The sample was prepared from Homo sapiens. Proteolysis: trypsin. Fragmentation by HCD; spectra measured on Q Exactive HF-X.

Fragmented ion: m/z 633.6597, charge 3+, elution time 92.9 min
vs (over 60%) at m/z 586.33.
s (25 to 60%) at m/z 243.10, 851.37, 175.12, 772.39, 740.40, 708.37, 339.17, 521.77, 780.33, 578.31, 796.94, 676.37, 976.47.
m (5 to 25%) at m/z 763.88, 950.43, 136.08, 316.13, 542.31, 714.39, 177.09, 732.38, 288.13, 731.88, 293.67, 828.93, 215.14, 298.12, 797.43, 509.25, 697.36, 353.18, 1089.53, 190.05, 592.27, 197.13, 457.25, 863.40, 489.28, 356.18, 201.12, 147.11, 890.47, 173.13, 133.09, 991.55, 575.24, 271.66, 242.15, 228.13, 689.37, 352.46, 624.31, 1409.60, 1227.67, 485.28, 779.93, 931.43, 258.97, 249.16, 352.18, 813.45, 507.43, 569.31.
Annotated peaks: 175.12 (y1), 542.31 (y5), 271.66 (y5^2+), 457.25 (y8^2+), 521.77 (y9^2+), 578.31 (y10^2+), 708.37 (y12^2+), 772.39 (y13^2+), 828.93 (y14^2+), 243.10 (b2), 356.18 (b3), 569.31 (y10-H2O^2+), 676.37 (y12-CH4SO^2+), 740.40 (y13-CH4SO^2+), 763.88 (y13-NH3^2+)
Sequences that fit:
* (ac)-AELQM(ox)LLEEEIPGGRR (prob. 99%)
Mods: acetylation on the N-terminus and oxidation on M5
Formula: C80H135N23O28S
Error: +0.3 ppm
Intensity explained: 32%
Bonds covered: 8 of 15
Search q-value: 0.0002
Precursor neutral mass: 1897.957 Da